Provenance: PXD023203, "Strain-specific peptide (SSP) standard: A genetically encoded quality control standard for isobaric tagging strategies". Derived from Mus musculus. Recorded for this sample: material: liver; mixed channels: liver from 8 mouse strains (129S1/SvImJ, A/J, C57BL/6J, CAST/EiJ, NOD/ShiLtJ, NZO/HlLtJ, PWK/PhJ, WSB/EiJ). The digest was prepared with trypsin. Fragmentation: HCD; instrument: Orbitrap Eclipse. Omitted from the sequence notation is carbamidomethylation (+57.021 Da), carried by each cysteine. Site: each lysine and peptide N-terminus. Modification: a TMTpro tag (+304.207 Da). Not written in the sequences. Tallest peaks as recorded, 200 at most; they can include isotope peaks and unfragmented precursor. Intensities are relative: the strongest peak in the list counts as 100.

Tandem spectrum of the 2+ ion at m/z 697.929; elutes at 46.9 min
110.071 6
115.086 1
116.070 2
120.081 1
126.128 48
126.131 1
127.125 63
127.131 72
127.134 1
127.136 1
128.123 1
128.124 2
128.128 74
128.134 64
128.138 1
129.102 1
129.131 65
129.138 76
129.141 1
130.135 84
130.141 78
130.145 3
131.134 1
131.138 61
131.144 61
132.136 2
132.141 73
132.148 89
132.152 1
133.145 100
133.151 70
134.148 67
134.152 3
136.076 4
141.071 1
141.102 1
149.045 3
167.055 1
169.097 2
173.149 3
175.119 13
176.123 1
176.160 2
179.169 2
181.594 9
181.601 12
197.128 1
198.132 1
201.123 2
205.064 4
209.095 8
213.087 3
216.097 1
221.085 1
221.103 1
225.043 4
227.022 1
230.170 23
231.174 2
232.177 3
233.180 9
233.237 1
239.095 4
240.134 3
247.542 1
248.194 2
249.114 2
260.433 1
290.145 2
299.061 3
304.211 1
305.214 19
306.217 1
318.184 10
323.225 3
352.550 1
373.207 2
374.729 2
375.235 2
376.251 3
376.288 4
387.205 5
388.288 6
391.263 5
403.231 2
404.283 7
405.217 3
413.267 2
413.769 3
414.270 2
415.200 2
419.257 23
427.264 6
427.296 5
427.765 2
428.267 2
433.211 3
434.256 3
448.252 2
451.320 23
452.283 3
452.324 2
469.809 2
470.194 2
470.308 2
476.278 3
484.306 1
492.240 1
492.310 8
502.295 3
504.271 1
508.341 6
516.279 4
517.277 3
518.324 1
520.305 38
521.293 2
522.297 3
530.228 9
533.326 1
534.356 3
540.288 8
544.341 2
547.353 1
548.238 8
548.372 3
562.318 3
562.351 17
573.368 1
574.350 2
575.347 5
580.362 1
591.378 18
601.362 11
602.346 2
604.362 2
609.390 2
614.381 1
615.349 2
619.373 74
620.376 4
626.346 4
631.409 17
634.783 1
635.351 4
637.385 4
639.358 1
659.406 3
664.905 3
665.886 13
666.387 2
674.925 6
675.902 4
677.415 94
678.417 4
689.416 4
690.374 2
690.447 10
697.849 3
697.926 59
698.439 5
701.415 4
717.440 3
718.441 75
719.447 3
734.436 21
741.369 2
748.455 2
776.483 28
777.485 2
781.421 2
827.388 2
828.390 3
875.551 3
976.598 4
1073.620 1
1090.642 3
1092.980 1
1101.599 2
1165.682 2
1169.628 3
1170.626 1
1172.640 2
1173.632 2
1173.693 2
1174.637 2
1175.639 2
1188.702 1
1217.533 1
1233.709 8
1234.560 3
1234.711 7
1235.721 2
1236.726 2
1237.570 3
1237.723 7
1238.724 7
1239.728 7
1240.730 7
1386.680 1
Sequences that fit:
1. NTVVPT[Formyl]K	0.85
Modified residues: formylation on T6 | Chemical formula: C50[13C]14H109N11[15N]4O18 | Calculated mass: 1393.8426 Da | Bond coverage: 6 of 6 | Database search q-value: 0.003 | Protein: Endoplasmic reticulum chaperone BiP (Hspa5, P20029) | Species: Mus musculus | Measured neutral mass: 1393.843 Da
Peaks accounted for: 451.320 = y1; 580.362 = y2; 677.415 = y3; 776.483 = y4; 875.551 = y5; 976.598 = y6; 419.257 = b1; 520.305 = b2; 619.373 = b3; 718.441 = b4; 562.351 = y2-H2O; 659.406 = y3-H2O; 502.295 = b2-H2O; 601.362 = b3-H2O; 602.346 = b3-NH3; 701.415 = b4-NH3; 391.263 = a1; 492.310 = a2; 591.378 = a3; 690.447 = a4; 689.416 = precursor-NH3^2; 697.926 = precursor^2; 197.128 = int VP; 201.123 = int TV; 305.214 = tag ion; 126.128 = reporter; 126.131 = reporter; 127.125 = reporter; 127.131 = reporter; 127.134 = reporter; 127.136 = reporter; 128.123 = reporter; 128.124 = reporter; 128.128 = reporter; 128.134 = reporter; 128.138 = reporter; 129.131 = reporter; 129.138 = reporter; 129.141 = reporter; 130.135 = reporter; 130.141 = reporter; 130.145 = reporter; 131.134 = reporter; 131.138 = reporter; 131.144 = reporter; 132.136 = reporter; 132.141 = reporter; 132.148 = reporter; 132.152 = reporter; 133.145 = reporter; 133.151 = reporter; 134.148 = reporter; 134.152 = reporter; 306.217 = tag ion isotope; 452.324 = y1 isotope; 620.376 = b3 isotope; 678.417 = y3 isotope; 719.447 = b4 isotope; 777.485 = y4 isotope